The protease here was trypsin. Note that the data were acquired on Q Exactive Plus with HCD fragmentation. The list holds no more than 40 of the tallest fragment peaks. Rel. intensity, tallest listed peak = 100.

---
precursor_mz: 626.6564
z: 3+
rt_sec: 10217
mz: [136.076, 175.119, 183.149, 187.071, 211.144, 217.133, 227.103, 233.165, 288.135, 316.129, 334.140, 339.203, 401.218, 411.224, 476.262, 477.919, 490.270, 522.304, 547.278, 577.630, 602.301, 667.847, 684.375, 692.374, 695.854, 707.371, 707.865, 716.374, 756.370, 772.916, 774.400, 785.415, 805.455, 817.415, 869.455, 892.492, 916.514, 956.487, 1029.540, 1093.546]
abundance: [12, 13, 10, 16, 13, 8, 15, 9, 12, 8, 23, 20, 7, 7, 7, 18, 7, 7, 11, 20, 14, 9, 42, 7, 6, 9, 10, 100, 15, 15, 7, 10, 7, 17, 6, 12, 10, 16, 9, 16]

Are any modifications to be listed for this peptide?
Yes, the peptide is modified: oxidation on M12.

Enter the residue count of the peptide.
16 amino acid residues.

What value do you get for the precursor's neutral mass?
First m/z − 1.00728, then × 3: 1876.947 Da.

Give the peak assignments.
ion	m/z
y(1) +R	175.119
y(4) +AYL	522.304
y(6) +SM(ox)	756.370
y(7) +L	869.455
y(8) +S	956.487
y(9) +H	1093.546
y(9)^2	547.278
y(11)^2 +LQ	667.847
y(12)^2 +P	716.374
y(13)^2 +L	772.916
b(2) +EG	187.071
b(3) +F	334.140
b(7)	785.415
y(6)-CH4SO	692.374
y(7)-CH4SO	805.455
y(8)-CH4SO	892.492
y(10)-H2O^2	602.301
y(12)-CH4SO^2	684.375
y(12)-H2O^2	707.371
y(12)-NH3^2	707.865
b(3)-H2O	316.129
internal-LP-CO	183.149
internal-LP	211.144
internal-PLQ	339.203
internal-PLQH	476.262
imm Y	136.076

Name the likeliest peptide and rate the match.
EGFLPLQHSLSM(ox)AYLR, confident

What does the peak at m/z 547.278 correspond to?
The signal at m/z 547.278 is annotated y(9)^2: the last 9 residues (HSLSMAYLR), charge 2+.

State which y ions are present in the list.
y1, y4, y6, y7, y8, y9, y11, y12 and y13.